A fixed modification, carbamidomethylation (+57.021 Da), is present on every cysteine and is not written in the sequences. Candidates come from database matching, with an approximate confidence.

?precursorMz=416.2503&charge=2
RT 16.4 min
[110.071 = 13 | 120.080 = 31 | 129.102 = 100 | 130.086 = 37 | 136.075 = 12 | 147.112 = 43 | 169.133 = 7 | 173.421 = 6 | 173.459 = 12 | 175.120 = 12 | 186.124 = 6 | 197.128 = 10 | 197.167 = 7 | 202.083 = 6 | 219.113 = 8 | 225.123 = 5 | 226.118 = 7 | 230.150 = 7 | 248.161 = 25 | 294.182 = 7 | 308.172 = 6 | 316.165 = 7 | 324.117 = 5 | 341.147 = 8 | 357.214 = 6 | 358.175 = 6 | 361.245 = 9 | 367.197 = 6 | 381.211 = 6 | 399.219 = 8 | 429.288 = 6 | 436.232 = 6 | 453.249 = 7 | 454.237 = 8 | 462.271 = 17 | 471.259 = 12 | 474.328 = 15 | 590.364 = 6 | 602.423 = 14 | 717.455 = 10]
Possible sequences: {"NDKLITK": "firm"}
Intensity explained: 59%
Backbone bonds with an ion: 6 of 6
Protein: MORN repeat protein (HMPREF0397_2085, D5RFV0)
Protein positions: 185-191
Marked peaks:
129.102 → y1-H2O
130.086 → y1-NH3
147.112 → y1
202.083 → a2
230.150 → y2-H2O
248.161 → y2
341.147 → b3-NH3
357.214 → internal DKL
358.175 → b3
361.245 → y3
453.249 → b4-H2O
454.237 → b4-NH3
471.259 → b4
474.328 → y4
602.423 → y5
717.455 → y6

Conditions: Species: Fusobacterium nucleatum subsp. nucleatum ATCC 23726. Proteins alkylated, acetone precipitated and trypsin digested; peptides desalted and analysed by nano LC-MS/MS on an Orbitrap Fusion with PicoView ion source. Conditions of this sample: strain: ATCC 23726. Digestion enzyme: trypsin. MS/MS on Orbitrap Fusion, fragmentation by HCD.